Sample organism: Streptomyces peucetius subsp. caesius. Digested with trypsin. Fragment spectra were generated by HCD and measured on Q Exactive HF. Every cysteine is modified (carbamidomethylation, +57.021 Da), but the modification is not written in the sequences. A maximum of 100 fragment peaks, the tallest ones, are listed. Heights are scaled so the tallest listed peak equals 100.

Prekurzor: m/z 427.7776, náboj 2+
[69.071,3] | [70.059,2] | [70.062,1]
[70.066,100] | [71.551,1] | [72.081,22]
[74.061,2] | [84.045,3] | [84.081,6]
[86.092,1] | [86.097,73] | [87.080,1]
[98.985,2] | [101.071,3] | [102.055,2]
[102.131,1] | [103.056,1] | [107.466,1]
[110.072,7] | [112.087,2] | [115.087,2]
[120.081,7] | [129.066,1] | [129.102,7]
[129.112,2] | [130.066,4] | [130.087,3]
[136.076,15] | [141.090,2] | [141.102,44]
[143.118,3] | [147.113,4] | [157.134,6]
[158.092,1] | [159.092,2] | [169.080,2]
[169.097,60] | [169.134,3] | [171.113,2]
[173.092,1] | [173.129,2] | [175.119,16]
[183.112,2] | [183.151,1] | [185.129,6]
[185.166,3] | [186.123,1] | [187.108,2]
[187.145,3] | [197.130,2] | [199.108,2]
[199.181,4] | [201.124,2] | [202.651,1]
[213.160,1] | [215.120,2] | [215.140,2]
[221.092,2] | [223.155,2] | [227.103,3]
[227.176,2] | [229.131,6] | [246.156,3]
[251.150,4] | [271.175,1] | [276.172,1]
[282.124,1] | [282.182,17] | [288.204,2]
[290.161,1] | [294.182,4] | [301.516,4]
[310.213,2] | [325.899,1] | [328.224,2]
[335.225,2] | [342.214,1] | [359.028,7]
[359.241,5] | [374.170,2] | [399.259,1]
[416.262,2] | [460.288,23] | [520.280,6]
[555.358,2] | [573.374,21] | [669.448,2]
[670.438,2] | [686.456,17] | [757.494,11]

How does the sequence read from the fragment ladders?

Charge 2+ and m/z 427.7776 put the neutral mass of the precursor at 853.541 Da.

y series, read from the C-terminus, starting from water plus a proton (19.018):
y1 175.119: +156.101 = R
y2 246.156: +71.037 = A
y3 359.241: +113.085 = L/I
y4 460.288: +101.047 = T
y5 573.374: +113.086 = L/I
y6 686.456: +113.082 = L/I
y7 757.494: +71.038 = A
From: last y ion; to: whole peptide (MH+); difference: 97.05 = P

The b ions, taken from the N-terminus, build up from a proton (1.007):
b2 169.097: +168.090 = maybe A + P; order not shown
b3 282.182: +113.085 = L/I

With a calculated mass of 853.539 Da, PALLTIAR is the matched peptide. Caveat: nothing in these steps tells L from I.

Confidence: firm
Annotated peaks: {"70.066": "imm(P)", "74.061": "imm(T)", "86.097": "imm(L/I)", "112.087": "imm(R-NH3)", "129.112": "imm(R)", "141.102": "a2+", "157.134": "internal AL-CO", "158.092": "y1-NH3+", "169.097": "b2+", "175.119": "y1+", "185.129": "internal AL", "187.145": "internal LT-CO", "197.130": "internal LT-H2O", "199.181": "internal LL-CO", "215.140": "internal LT", "227.176": "internal LL", "229.131": "y2-NH3+", "246.156": "y2+", "282.182": "b3+", "310.213": "internal LLT-H2O", "328.224": "internal LLT", "342.214": "y3-NH3+", "359.241": "y3+", "399.259": "internal ALLT", "460.288": "y4+", "555.358": "y5-H2O+", "573.374": "y5+", "686.456": "y6+", "757.494": "y7+"}